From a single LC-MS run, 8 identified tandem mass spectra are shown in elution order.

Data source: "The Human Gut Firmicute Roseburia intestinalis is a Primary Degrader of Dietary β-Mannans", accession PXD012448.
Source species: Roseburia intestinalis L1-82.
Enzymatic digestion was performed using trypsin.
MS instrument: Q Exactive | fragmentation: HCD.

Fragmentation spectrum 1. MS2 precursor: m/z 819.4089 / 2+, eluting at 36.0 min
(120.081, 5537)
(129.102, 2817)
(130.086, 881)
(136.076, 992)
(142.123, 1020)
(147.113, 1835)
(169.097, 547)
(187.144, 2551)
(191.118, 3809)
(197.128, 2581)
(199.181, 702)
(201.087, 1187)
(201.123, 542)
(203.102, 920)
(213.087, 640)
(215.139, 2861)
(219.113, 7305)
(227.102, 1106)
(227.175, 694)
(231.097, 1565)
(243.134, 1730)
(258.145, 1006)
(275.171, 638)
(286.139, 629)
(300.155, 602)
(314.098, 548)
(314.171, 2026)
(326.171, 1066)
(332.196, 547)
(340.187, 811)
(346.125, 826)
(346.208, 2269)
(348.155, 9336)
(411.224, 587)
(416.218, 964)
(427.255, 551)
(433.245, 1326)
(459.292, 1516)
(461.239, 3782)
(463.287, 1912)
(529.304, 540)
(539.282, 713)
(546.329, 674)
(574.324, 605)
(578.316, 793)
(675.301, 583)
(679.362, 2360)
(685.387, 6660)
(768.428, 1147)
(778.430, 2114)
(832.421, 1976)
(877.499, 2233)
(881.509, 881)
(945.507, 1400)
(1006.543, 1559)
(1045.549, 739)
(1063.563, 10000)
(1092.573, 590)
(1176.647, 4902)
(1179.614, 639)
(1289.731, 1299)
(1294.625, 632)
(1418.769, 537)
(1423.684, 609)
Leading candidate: LTEDSFLM(ox)PEIAQK
P(correct): 99%
Chemical formula: C72H116N16O25S
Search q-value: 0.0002
Peaks accounted for: 120.081 [F immonium], 129.102 [y1-H2O], 130.086 [y1-NH3], 147.113 [y1], 187.144 [a2], 197.128 [b2-H2O], 215.139 [b2], 258.145 [y2-NH3], 275.171 [y2], 314.171 [EIA internal], 326.171 [b3-H2O], 340.187 [PEI internal], 346.125 [TED internal], 346.208 [y3], 411.224 [PEIA internal], 459.292 [y4], 539.282 [PEIAQ internal], 675.301 [b6-H2O], 685.387 [y6], 768.428 [y7-CH4SO], 832.421 [y7], 881.509 [y8-CH4SO], 945.507 [y8], 1092.573 [y9], 1179.614 [y10], 1294.625 [y11], 1423.684 [y12]
Probable second peptide in the scan: FAELLGEVVTDSTKK (2+, m/z 818.94): 219.113 [b2], 348.155 [b3], 461.239 [b4], 463.287 [y4], 574.324 [b5], 578.316 [y5], 679.362 [y6], 778.430 [y7], 877.499 [y8], 1006.543 [y9], 1063.563 [y10], 1176.647 [y11], 1289.731 [y12], 1418.769 [y13]

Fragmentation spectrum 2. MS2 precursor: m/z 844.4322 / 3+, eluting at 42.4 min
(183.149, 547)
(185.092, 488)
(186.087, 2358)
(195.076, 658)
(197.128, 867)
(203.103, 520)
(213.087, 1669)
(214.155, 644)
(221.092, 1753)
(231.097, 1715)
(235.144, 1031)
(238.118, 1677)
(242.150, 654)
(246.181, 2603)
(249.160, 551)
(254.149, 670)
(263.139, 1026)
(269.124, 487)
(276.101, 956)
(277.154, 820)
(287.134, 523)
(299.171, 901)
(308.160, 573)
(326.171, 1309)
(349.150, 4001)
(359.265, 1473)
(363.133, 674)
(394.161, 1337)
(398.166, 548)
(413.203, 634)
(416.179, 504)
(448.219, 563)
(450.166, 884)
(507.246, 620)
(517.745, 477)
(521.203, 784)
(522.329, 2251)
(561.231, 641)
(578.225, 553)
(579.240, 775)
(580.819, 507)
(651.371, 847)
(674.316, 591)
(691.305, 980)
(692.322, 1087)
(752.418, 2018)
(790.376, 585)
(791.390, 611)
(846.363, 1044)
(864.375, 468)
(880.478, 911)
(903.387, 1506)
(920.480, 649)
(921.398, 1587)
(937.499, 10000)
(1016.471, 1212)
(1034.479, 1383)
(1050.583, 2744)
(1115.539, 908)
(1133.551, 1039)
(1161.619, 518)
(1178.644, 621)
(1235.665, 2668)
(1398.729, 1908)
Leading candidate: ETISSM(ox)QAGLVYGQIGQTEYIVK
P(correct): 99%
Chemical formula: C111H179N27O38S
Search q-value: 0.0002
Peaks accounted for: 186.087 [GQ internal], 203.103 [a2], 213.087 [b2-H2O], 214.155 [QI-CO internal], 221.092 [YG internal], 231.097 [b2], 235.144 [VY-CO internal], 242.150 [QI internal], 246.181 [y2], 249.160 [YI-CO internal], 263.139 [VY internal], 269.124 [GQT-H2O internal], 276.101 [M(ox)Q internal], 277.154 [YI internal], 287.134 [GQT internal], 299.171 [GQI internal], 326.171 [b3-H2O], 349.150 [YGQ internal], 359.265 [y3], 363.133 [SM(ox)Q internal], 394.161 [TEY internal], 413.203 [b4-H2O], 416.179 [GQTE internal], 448.219 [VYGQ internal], 450.166 [SSM(ox)Q internal], 507.246 [TEYI internal], 522.329 [y4], 580.819 [y10-H2O++], 651.371 [y5], 752.418 [y6], 846.363 [b8-H2O], 864.375 [b8], 880.478 [y7], 903.387 [b9-H2O], 920.480 [y8-NH3], 921.398 [b9], 937.499 [y8], 1016.471 [b10-H2O], 1034.479 [b10], 1050.583 [y9], 1115.539 [b11-H2O], 1133.551 [b11], 1161.619 [y10-NH3], 1178.644 [y10], 1235.665 [y11], 1398.729 [y12]

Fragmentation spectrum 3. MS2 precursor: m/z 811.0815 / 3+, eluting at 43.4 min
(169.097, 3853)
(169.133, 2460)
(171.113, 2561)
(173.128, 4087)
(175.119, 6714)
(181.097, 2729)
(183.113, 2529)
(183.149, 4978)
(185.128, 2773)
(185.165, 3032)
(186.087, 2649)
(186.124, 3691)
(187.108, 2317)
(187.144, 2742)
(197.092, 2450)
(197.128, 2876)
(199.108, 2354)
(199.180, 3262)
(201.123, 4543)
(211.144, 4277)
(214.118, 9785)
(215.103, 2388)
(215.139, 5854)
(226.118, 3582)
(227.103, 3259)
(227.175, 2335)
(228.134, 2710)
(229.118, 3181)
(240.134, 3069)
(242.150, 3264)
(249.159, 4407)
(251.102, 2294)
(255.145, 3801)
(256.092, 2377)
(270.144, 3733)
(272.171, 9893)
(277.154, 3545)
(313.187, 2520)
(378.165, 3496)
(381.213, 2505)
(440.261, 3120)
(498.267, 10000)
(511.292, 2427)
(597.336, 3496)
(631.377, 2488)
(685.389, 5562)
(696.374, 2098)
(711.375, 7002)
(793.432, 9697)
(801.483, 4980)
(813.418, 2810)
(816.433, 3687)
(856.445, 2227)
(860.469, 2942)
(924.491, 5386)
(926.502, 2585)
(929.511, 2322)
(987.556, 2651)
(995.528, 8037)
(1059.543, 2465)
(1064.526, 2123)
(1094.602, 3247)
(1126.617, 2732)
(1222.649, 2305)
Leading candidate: VDYYGTPTAIQQVANVNVPEPR
P(correct): 99%
Chemical formula: C108H167N29O35
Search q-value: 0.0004
Peaks accounted for: 175.119 [y1], 187.108 [a2], 197.092 [b2-H2O], 215.103 [b2], 255.145 [y2-NH3], 270.144 [PTA internal], 272.171 [y2], 313.187 [AIQ internal], 378.165 [b3], 498.267 [y4], 597.336 [y5], 711.375 [y6], 924.491 [y8], 995.528 [y9], 1094.602 [y10], 1222.649 [y11]

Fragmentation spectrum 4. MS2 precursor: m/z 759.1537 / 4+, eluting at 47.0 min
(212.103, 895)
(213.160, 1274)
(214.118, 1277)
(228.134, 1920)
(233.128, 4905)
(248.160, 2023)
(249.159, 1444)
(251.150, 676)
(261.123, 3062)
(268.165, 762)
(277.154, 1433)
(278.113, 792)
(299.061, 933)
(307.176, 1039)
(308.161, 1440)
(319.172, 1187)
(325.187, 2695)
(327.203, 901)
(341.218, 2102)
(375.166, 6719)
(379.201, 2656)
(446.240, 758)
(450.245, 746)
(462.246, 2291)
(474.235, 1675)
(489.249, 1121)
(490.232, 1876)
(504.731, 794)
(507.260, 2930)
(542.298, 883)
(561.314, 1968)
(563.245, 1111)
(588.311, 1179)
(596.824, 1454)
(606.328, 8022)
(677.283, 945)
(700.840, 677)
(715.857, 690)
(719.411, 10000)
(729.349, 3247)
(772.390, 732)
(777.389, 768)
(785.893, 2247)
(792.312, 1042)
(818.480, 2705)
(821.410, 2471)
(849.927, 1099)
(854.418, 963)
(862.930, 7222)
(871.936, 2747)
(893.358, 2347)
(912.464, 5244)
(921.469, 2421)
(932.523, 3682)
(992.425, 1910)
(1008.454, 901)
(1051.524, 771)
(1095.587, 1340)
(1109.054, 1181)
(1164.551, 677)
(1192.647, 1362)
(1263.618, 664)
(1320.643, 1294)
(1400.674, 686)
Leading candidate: NPIHVTDC(cam)ALAGAHIATVPYNVIVQMTK
P(correct): 90%
Chemical formula: C134H217N37O39S2
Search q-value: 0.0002
Peaks accounted for: 212.103 [b2], 213.160 [VI internal], 214.118 [NV internal], 228.134 [VQ internal], 233.128 [PY-CO internal], 248.160 [y2], 251.150 [IH internal], 261.123 [PY internal], 278.113 [YN internal], 307.176 [b3-H2O], 308.161 [b3-NH3], 325.187 [b3], 327.203 [NVI internal], 341.218 [IVQ internal], 375.166 [PYN internal], 379.201 [y3], 462.246 [b4], 474.235 [VPYN internal], 489.249 [y4-H2O], 490.232 [y4-NH3], 504.731 [b9++], 507.260 [y4], 561.314 [b5], 588.311 [y5-H2O], 596.824 [y10++], 606.328 [y5], 719.411 [y6], 729.349 [b14++], 772.390 [b22+++], 777.389 [b7], 785.893 [b15++], 818.480 [y7], 821.410 [b16++], 862.930 [b17-H2O++], 871.936 [b17++], 912.464 [b18-H2O++], 921.469 [b18++], 932.523 [y8], 1008.454 [b9], 1051.524 [b20++], 1095.587 [y9], 1192.647 [y10], 1320.643 [b13]

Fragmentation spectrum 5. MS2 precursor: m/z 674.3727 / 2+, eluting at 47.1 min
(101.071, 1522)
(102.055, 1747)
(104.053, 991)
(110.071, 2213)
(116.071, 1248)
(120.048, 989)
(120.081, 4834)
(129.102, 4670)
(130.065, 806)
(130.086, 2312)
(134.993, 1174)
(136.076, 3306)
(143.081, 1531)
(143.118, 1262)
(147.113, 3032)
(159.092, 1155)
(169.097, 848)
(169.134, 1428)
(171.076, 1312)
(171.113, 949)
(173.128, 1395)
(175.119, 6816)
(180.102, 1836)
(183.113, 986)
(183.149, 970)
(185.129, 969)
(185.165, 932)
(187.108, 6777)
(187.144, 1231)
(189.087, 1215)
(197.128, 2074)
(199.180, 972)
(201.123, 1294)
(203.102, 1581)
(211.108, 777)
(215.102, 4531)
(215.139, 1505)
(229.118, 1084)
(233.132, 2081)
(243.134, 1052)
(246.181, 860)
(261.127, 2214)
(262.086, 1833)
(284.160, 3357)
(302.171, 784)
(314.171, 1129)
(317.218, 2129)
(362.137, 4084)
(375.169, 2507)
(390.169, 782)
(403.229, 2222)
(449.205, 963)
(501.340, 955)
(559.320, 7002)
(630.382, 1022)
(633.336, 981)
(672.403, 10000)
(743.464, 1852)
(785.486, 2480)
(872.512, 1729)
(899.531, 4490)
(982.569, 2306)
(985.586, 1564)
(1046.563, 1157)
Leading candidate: STLM(ox)NIIGVLDR
P(correct): 99%
Chemical formula: C57H102N16O19S
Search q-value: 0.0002
Peaks accounted for: 104.053 [M immonium], 171.076 [b2-H2O], 175.119 [y1], 189.087 [b2], 284.160 [b3-H2O], 302.171 [b3], 375.169 [LM(ox)N internal], 403.229 [y3], 449.205 [b4], 559.320 [y5], 672.403 [y6], 785.486 [y7], 899.531 [y8], 982.569 [y9-CH4SO], 1046.563 [y9]
Probable second peptide in the scan: DVM(ox)LEIEAIAVK (2+, m/z 673.87): 147.113 [y1], 215.102 [b2], 246.181 [y2], 317.218 [y3], 362.137 [b3], 501.340 [y5], 630.382 [y6], 743.464 [y7], 872.512 [y8], 985.586 [y9]

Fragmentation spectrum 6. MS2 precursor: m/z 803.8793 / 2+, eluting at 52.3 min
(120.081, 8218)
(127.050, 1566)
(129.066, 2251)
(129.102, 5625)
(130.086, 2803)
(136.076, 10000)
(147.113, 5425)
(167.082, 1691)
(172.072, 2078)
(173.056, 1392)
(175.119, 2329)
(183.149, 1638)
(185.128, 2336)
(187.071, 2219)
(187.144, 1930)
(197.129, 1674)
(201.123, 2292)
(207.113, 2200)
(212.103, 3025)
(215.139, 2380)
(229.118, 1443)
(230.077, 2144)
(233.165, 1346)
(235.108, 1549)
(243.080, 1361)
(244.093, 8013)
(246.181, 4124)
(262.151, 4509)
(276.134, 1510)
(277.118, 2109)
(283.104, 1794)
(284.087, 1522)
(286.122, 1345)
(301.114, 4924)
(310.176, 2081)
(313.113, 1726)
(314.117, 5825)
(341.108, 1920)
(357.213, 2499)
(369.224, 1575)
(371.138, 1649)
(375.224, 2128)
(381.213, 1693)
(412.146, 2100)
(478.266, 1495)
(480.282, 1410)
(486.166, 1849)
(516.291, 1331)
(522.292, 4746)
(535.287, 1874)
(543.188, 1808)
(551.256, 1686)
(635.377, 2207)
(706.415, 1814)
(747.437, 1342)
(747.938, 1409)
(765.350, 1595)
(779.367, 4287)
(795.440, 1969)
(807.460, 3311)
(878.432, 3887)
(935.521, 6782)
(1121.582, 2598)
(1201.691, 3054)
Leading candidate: (pyro)-QMAGDGEGATALFEVK
P(correct): 99%
Chemical formula: C69H107N17O25S
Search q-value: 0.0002
Peaks accounted for: 120.081 [F immonium], 129.102 [y1-H2O], 130.086 [y1-NH3], 147.113 [y1], 230.077 [GDG internal], 243.080 [b2], 244.093 [AGD internal], 246.181 [y2], 286.122 [a3], 301.114 [AGDG internal], 314.117 [b3], 357.213 [y3-H2O], 371.138 [b4], 375.224 [y3], 486.166 [b5], 522.292 [y4], 543.188 [b6], 635.377 [y5], 706.415 [y6], 807.460 [y7], 935.521 [y9], 1121.582 [y11]
Probable second peptide in the scan: YGDDFDVLFGPAYK (2+, m/z 803.88): 310.176 [y2], 381.213 [y3], 478.266 [y4], 535.287 [y5], 795.440 [y7]

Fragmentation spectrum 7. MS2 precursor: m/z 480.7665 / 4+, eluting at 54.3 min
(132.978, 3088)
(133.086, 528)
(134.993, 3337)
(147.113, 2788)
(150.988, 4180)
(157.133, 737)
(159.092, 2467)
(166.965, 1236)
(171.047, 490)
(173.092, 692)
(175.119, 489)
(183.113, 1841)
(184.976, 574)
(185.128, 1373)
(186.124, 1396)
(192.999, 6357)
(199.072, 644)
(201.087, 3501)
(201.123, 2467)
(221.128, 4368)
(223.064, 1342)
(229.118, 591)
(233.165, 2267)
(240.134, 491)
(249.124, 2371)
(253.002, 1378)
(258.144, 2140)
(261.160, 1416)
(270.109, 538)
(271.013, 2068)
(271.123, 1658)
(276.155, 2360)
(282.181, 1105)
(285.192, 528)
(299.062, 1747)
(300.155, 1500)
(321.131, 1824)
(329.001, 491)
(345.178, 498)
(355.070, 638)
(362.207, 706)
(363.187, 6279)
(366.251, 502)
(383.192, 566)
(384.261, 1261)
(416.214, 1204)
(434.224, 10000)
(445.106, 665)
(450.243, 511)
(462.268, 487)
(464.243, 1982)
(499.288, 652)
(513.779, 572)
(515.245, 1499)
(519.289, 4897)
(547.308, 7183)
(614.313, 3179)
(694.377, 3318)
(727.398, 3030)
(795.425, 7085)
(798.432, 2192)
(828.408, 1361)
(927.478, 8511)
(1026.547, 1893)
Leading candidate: VGKVDDIAEVVTFLASEK
P(correct): 99%
Chemical formula: C86H142N20O29
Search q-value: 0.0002
Peaks accounted for: 147.113 [y1], 157.133 [IA-CO internal], 173.092 [y3-H2O++], 183.113 [VT-H2O internal], 185.128 [IA internal], 186.124 [GK internal], 201.087 [AE internal], 201.123 [VT internal], 221.128 [TF-CO internal], 229.118 [DI internal], 233.165 [FL-CO internal], 249.124 [TF internal], 258.144 [y2-H2O], 261.160 [FL internal], 276.155 [y2], 285.192 [b3], 300.155 [DIA internal], 345.178 [y3-H2O], 362.207 [TFL internal], 363.187 [y3], 366.251 [b4-H2O], 384.261 [b4], 416.214 [y4-H2O], 434.224 [y4], 464.243 [b9++], 499.288 [b5], 513.779 [b10++], 547.308 [y5], 614.313 [b6], 694.377 [y6], 727.398 [b7], 795.425 [y7], 798.432 [b8], 927.478 [b9], 1026.547 [b10]

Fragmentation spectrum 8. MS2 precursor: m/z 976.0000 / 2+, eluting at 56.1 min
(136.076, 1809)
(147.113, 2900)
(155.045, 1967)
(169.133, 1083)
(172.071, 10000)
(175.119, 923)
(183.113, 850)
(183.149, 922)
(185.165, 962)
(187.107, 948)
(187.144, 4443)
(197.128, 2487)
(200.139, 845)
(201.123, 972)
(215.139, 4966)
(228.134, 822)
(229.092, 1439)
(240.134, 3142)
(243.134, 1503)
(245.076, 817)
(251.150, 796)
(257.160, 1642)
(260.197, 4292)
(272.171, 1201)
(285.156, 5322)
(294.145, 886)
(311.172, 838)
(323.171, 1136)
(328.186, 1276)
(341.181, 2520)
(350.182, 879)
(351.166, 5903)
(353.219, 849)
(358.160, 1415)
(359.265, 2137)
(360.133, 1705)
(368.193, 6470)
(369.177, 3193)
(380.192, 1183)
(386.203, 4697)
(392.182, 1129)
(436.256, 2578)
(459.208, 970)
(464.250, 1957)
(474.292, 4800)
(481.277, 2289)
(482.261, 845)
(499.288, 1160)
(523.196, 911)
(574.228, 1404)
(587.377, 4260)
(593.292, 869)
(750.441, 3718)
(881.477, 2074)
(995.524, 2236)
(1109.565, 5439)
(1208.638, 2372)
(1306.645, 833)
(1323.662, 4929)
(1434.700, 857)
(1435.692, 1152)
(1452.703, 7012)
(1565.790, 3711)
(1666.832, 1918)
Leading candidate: GNLTLEDVNNMYLDVLK
P(correct): 99%
Chemical formula: C85H139N21O29S
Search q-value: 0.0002
Peaks accounted for: 136.076 [Y immonium], 147.113 [y1], 155.045 [b2-NH3], 172.071 [b2], 187.144 [LT-CO internal], 197.128 [LT-H2O internal], 200.139 [NL-CO internal], 215.139 [LT internal], 228.134 [NL internal], 229.092 [NN internal], 243.134 [LE internal], 245.076 [ED internal], 257.160 [a3], 260.197 [y2], 285.156 [b3], 328.186 [LDV internal], 358.160 [LED internal], 359.265 [y3], 360.133 [NNM internal], 368.193 [b4-H2O], 369.177 [b4-NH3], 386.203 [b4], 392.182 [YLD internal], 459.208 [TLED internal], 474.292 [y4], 481.277 [b5-H2O], 482.261 [b5-NH3], 499.288 [b5], 523.196 [NNMY internal], 587.377 [y5], 750.441 [y6], 881.477 [y7], 995.524 [y8], 1109.565 [y9], 1208.638 [y10], 1306.645 [y11-NH3], 1323.662 [y11], 1434.700 [y12-H2O], 1435.692 [y12-H2O 13C], 1452.703 [y12], 1565.790 [y13], 1666.832 [y14]